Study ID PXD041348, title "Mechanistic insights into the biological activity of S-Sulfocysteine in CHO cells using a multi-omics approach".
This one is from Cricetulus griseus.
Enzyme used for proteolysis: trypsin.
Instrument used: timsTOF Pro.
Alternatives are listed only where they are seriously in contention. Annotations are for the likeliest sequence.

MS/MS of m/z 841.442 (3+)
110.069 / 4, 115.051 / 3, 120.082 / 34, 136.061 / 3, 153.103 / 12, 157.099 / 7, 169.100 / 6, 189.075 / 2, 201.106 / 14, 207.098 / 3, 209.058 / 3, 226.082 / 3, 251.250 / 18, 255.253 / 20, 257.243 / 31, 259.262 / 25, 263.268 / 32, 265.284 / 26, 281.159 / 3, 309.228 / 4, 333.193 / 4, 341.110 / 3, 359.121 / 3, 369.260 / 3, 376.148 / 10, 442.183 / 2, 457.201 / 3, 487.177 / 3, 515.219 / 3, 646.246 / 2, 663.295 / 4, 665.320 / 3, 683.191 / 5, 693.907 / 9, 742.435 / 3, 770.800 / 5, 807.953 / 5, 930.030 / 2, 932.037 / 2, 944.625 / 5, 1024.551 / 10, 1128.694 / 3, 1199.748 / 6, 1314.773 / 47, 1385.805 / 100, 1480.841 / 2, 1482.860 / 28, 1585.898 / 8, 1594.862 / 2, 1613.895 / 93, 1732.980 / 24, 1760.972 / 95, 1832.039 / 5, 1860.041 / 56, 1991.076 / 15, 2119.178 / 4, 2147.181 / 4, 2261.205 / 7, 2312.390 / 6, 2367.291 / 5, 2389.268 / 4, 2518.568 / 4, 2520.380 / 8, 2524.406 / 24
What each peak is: 376.148 -> y3 | 944.625 -> b6 | 1128.694 -> b8 | 1199.748 -> b9 | 1314.773 -> b10 | 1385.805 -> b11 | 1482.860 -> b12 | 1613.895 -> b13 | 1760.972 -> b14 | 1860.041 -> b15 | 1991.076 -> b16 | 1024.551 -> b17(2+) | 2147.181 -> b18 | 2261.205 -> b19 | 2389.268 -> b20 | 359.121 -> y3-NH3 | 457.201 -> y4-H2O | 646.246 -> y6-NH3 | 1585.898 -> a13 | 1732.980 -> a14 | 1832.039 -> a15 | 2119.178 -> a18 | 157.099 -> int. GV | 663.295 -> int. PMFVMG | 120.082 -> immonium F
Match: [+304.2071]-RVIISAPSADAPMFVMGVNQD (99%)
Theoretical neutral mass: 2521.2994 Da
Explained intensity: 65%
Precursor neutral mass: 2521.304 Da
Specificity: one end was not made by the enzyme